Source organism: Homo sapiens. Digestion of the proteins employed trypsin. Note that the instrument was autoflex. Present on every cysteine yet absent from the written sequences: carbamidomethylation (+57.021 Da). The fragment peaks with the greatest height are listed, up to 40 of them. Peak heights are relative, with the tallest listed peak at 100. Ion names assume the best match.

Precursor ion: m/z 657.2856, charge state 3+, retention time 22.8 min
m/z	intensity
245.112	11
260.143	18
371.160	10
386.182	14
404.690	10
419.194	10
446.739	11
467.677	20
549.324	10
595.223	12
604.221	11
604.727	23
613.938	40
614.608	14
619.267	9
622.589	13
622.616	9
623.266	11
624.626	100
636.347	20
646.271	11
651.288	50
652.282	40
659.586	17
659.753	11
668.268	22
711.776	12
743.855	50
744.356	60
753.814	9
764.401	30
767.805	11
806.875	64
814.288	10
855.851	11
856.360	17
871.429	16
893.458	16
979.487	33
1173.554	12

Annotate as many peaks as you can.
260.143 (b2), 386.182 (b4-H3PO4), 446.739 (y7++), 467.677 (b8++), 549.324 (y4), 595.223 (b11-NH3++), 624.626 (prec-H3PO4+++), 636.347 (y5), 651.288 (prec-H2O+++), 743.855 (y13++), 744.356 (y13++ M+1), 764.401 (y6), 806.875 (y15-H3PO4++), 855.851 (y15++), 856.360 (y15++ M+1), 979.487 (y8), 1173.554 (y10)

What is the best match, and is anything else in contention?
MKGS(+79.97)PSEHGSQQSIFNR (confidence 98%)

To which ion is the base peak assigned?
For m/z 624.626, the assignment is prec-H3PO4+++: the whole peptide after loss of phosphoric acid.

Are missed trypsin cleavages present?
1, C-terminal to K2.

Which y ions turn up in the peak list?
y4, y5, y6, y7, y8, y10, y13 and y15.